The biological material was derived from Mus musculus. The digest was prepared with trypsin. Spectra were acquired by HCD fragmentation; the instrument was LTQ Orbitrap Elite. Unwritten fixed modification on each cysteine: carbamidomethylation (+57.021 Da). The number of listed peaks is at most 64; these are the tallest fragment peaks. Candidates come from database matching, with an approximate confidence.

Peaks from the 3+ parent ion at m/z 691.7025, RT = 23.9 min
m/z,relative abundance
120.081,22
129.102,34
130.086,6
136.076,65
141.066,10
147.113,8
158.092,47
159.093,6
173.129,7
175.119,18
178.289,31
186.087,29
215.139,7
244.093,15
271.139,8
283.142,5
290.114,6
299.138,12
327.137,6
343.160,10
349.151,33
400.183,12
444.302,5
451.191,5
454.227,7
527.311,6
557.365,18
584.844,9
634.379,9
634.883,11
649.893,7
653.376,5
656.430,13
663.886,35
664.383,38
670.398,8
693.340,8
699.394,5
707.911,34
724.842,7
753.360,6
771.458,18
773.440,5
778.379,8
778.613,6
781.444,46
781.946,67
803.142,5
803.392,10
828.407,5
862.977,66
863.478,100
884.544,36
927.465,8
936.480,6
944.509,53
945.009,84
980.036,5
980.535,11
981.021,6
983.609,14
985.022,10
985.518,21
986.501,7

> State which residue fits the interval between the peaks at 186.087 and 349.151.
Delta = 163.064; match: tyrosine (Y) (residue mass 163.063).

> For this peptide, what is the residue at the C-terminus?
R = arginine.

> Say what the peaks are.
- immonium F, 120.081
- immonium Y, 136.076
- a_2, 158.092
- y_1, 175.119
- b_2, 186.087
- b_3, 349.151
- y_3, 444.302
- y_9^2+, 584.844
- y_10^2+, 634.379
- y_10^2+ M+1, 634.883
- y_5-NH3, 653.376
- y_5, 670.398
- y_11-NH3^2+, 699.394
- y_11^2+, 707.911
- y_12^2+, 781.444
- y_12^2+ M+1, 781.946
- y_13^2+, 862.977
- y_13^2+ M+1, 863.478
- y_14^2+, 944.509
- y_14^2+ M+1, 945.009
- y_15^2+, 980.036
- y_15^2+ M+1, 980.535

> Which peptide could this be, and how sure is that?
NAYYFFVQEKIPELRR
Confidence: near certain